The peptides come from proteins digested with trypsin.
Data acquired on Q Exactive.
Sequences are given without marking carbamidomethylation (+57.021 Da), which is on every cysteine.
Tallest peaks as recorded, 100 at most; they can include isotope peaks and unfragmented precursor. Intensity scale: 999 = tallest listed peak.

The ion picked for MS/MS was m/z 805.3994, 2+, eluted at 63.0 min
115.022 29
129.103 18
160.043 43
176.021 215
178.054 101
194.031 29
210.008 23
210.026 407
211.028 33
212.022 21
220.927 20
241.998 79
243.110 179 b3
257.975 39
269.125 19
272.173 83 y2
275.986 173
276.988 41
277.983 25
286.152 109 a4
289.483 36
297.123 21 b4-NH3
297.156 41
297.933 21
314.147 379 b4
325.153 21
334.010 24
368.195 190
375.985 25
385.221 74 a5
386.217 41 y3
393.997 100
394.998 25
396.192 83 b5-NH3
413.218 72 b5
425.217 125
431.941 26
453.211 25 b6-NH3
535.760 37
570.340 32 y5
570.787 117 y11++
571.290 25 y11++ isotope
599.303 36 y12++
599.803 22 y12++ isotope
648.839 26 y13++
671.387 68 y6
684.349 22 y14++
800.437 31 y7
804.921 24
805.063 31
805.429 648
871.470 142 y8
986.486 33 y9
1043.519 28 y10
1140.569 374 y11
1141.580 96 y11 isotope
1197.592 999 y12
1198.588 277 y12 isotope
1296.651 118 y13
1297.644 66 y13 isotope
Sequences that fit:
1) AGNAVGPGDAETAINPR (99%)
Theoretical neutral mass: 1608.7856 Da | Precursor error: -0.8 ppm | Matched intensity: 57% | Cleavages seen: 12 of 16 | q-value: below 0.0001 | Measured neutral mass: 1608.784 Da